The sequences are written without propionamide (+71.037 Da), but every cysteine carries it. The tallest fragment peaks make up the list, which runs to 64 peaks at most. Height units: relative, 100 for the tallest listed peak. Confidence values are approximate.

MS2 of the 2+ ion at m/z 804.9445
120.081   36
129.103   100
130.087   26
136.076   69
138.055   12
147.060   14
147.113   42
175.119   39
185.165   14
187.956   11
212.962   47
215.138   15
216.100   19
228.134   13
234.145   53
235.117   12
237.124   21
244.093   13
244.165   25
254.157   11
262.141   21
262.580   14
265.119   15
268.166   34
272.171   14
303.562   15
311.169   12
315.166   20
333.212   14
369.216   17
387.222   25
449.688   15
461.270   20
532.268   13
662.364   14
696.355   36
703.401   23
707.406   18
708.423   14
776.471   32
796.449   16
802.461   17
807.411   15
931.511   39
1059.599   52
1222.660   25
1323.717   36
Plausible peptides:
1. ATITYKEVLEQVSK	almost certain
Elemental formula: C72H121N17O24 | Calculated mass: 1607.8770 Da | Precursor mass error: -1.6 ppm | Matched intensity: 61% | Bond coverage: 10 of 13 | Source protein: Acyl-CoA synthetase short-chain family member 3, mitochondrial (ACSS3, A7MB45) | Residues: 141-154 | Residues whose order the peaks leave open: A1-I3, L9-E10
Explained peaks:
ion	m/z
y1-H2O	129.103
y1-NH3	130.087
Y immonium	136.076
y1	147.113
TI internal	215.138
QV internal	228.134
y2	234.145
TY-CO internal	237.124
TY internal	265.119
b3-H2O	268.166
QVS internal	315.166
y3	333.212
b4-H2O	369.216
b4	387.222
y4	461.270
b5-H2O	532.268
y11++	662.364
y6	703.401
y7	802.461
b7	807.411
y8	931.511
y9	1059.599
y10	1222.660
y11	1323.717

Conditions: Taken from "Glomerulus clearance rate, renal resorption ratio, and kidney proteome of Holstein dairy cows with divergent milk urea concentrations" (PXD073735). Sample: Bos taurus. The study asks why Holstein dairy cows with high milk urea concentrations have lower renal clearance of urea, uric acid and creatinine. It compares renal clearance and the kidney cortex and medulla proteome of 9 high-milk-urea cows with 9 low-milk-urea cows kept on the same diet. Recorded for this sample: strain: German Holstein; material: kidney cortex and medulla; medium: total mixed ration, 15% crude protein. Protease: trypsin. The spectra were recorded on Q Exactive HF.